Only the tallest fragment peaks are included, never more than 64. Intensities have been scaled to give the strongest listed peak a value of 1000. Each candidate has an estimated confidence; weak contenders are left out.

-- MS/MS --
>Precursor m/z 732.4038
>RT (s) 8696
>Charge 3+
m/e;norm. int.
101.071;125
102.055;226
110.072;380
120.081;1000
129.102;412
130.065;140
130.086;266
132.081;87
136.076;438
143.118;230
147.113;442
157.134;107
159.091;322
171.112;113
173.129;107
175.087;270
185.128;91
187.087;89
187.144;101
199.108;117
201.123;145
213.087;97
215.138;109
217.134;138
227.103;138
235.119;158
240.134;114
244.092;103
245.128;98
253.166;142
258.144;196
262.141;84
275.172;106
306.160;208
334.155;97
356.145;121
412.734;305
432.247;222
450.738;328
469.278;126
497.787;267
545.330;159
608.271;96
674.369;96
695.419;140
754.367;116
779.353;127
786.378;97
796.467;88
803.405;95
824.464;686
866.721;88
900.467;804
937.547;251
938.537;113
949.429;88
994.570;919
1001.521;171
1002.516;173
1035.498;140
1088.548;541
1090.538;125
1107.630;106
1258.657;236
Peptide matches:
1. LRPTLNELGISTPEELGLDK (99%)
Mods: none
Monoisotopic mass: 2194.1845 Da
Precursor error: +2.3 ppm
Protein: Cytochrome c oxidase subunit 5A, mitochondrial (COX5A, P20674)
Position in protein: 130-149
Protein's organism: Homo sapiens
Residues whose order the peaks leave open: L1-N6, P13-E14, G17-L18
Labelled peaks: imm(E) (102.055) | y1-H2O (129.102) | y1-NH3 (130.086) | int(LG-CO) (143.118) | y1 (147.113) | int(LG) (171.112) | int(IS-CO) (173.129) | int(TL-CO) (187.144) | int(PT) (199.108) | int(IS) (201.123) | int(TL) (215.138) | int(PE) (227.103) | int(GIS-H2O) (240.134) | int(NE) (244.092) | b2-NH3 (253.166) | int(GIS) (258.144) | y2 (262.141) | int(PEE) (356.145) | b7^2 (412.734) | y4 (432.247) | y8^2 (450.738) | b8^2 (469.278) | b9^2 (497.787) | y5 (545.330) | y6 (674.369) | b6 (695.419) | a7 (796.467) | b7 (824.464) | y8 (900.467) | b8 (937.547) | b9 (994.570) | y9 (1001.521) | y10 (1088.548) | y12 (1258.657)

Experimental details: Organism of origin: Homo sapiens. Sample conditions: method: Q Exactive, LC-MS/MS. Fragmented using HCD.